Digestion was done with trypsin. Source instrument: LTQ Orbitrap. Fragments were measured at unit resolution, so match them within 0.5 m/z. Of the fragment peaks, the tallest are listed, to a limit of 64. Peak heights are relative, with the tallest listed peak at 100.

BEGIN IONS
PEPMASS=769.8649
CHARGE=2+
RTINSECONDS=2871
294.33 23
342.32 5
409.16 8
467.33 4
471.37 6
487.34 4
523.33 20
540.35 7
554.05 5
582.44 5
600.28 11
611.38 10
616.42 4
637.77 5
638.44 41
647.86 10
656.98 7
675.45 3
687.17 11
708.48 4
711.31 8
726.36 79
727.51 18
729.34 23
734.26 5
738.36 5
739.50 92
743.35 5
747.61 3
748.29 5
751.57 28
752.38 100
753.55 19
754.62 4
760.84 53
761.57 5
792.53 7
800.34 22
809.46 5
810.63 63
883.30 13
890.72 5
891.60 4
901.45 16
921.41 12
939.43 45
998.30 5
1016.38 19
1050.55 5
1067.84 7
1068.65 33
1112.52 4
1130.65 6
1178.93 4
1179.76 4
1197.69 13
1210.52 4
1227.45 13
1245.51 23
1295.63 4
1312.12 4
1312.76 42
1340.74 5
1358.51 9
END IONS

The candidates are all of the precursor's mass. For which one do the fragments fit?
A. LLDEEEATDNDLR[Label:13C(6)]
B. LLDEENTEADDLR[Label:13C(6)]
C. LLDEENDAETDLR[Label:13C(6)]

LLDEEEATDNDLR[Label:13C(6)], option A. Counting the matched b and y ions gives 21 for A, 13 for B and 13 for C.

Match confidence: firm, 99%
Ion assignments: {"294.33": "y(2)", "409.16": "y(3)", "523.33": "y(4)", "638.44": "y(5)", "739.50": "y(6)", "810.63": "y(7)", "939.43": "y(8)", "1068.65": "y(9)", "1197.69": "y(10)", "1312.76": "y(11)", "656.98": "y(11)++", "342.32": "b(3)", "471.37": "b(4)", "600.28": "b(5)", "729.34": "b(6)", "800.34": "b(7)", "901.45": "b(8)", "1016.38": "b(9)", "1130.65": "b(10)", "1245.51": "b(11)", "1358.51": "b(12)", "792.53": "y(7)-H2O", "921.41": "y(8)-H2O", "1050.55": "y(9)-H2O", "1295.63": "y(11)-NH3", "647.86": "y(11)-H2O++", "582.44": "b(5)-H2O", "711.31": "b(6)-H2O", "883.30": "b(8)-H2O", "1112.52": "b(10)-H2O", "1227.45": "b(11)-H2O", "1340.74": "b(12)-H2O", "760.84": "parent-H2O++"}